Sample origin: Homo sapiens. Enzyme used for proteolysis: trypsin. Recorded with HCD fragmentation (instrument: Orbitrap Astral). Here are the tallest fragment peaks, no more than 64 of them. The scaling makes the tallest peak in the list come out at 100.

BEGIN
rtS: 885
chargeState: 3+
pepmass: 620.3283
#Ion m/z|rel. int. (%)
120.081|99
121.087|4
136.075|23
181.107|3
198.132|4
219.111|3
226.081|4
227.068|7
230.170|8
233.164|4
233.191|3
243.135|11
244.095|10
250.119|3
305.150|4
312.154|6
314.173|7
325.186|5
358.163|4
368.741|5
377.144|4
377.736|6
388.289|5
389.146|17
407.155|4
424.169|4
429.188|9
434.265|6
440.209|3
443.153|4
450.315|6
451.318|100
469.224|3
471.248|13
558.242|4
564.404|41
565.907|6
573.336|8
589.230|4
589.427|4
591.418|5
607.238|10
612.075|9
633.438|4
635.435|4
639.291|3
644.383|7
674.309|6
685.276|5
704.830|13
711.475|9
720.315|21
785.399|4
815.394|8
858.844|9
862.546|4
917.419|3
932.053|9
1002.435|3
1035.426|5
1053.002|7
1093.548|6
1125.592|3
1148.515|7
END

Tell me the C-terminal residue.
Lysine (K)

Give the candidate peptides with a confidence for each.
ENYAELLEDAFLK[TMTpro] - 99%

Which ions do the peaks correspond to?
120.081 = immonium F, 136.075 = immonium Y, 219.111 = int(AF), 226.081 = b2-H2O, 227.068 = b2-NH3, 243.135 = int(EL), 244.095 = b2, 314.173 = int(AEL), 358.163 = int(LED), 389.146 = b3-H2O, 407.155 = b3, 451.318 = y1, 471.248 = int(LLED), 564.404 = y2, 589.230 = b5-H2O, 607.238 = b5, 711.475 = y3, 720.315 = b6, 815.394 = b7-H2O, 1148.515 = b10